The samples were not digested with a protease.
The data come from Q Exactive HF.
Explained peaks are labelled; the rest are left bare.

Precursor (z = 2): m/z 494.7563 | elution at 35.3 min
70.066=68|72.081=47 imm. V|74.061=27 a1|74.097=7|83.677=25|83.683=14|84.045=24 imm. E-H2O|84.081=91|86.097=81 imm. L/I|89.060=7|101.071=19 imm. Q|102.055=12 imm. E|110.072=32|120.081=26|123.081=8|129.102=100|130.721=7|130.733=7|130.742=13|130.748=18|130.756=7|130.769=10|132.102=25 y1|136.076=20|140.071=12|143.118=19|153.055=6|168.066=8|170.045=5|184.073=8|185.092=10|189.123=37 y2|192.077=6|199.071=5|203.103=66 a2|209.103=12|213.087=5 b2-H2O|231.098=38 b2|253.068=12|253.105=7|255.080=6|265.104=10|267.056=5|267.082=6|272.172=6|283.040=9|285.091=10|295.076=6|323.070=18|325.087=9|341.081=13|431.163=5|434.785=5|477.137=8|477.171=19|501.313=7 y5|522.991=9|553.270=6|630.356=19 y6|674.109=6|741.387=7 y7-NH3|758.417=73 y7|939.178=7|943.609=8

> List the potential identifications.
TEQERGVGI
How sure: 99%
Other candidates: none in contention

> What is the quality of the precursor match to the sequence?
The m/z calculates to 494.7565, so the error is -0.5 ppm.

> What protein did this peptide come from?
116 kDa U5 small nuclear ribonucleoprotein component (EFTUD2, Q15029), residues 173 to 181.